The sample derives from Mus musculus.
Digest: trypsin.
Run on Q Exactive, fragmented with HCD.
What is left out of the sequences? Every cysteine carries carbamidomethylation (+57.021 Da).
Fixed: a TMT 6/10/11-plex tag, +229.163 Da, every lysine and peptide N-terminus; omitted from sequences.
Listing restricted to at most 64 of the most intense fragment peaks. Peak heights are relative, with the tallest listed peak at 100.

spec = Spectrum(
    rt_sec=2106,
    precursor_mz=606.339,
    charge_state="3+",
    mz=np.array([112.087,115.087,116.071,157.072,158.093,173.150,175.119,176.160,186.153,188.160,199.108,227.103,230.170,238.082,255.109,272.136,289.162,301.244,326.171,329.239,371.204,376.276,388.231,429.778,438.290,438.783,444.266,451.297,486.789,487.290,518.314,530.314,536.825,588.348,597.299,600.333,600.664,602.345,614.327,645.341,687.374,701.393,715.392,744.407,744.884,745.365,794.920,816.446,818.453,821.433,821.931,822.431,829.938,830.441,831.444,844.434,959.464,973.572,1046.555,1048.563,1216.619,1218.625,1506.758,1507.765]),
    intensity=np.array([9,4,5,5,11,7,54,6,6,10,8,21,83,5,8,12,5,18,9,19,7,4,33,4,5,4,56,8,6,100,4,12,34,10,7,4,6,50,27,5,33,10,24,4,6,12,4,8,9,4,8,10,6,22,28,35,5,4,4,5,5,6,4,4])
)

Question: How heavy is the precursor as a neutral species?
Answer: 1815.995 Da [(m/z − 1.00728) × 3].

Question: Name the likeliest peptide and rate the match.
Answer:
1) VDGKDVMPEVNR (prob. 99%)

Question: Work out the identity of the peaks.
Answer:
R-NH3 immonium	112.087
y1-NH3	158.093
y1	175.119
int(PE-CO)	199.108
int(PE)	227.103
intact tag	230.170
y2-NH3	272.136
y2	289.162
a1	301.244
int(PEV)	326.171
b1	329.239
y3-NH3	371.204
y3	388.231
b4++	429.778
b2	444.266
b5++	487.290
int(DGK)	530.314
b6++	536.825
y5-NH3	597.299
prec-H2O+++	600.333
prec-NH3+++	600.664
b7++	602.345
y5	614.327
int(DGKD)	645.341
y10++	687.374
b9++	715.392
y11++	744.884
y6	745.365
y7	844.434
y8	959.464
b5	973.572

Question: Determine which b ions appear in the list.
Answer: b1, b2, b4, b5, b6, b7 and b9.

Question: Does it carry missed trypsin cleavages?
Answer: 1 left uncut: after K4.

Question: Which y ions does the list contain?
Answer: y1, y2, y3, y5, y6, y7, y8, y10 and y11.

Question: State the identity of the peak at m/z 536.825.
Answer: The peak at m/z 536.825 is assigned to b6++, which represents the first 6 residues (VDGKDV), charge 2+.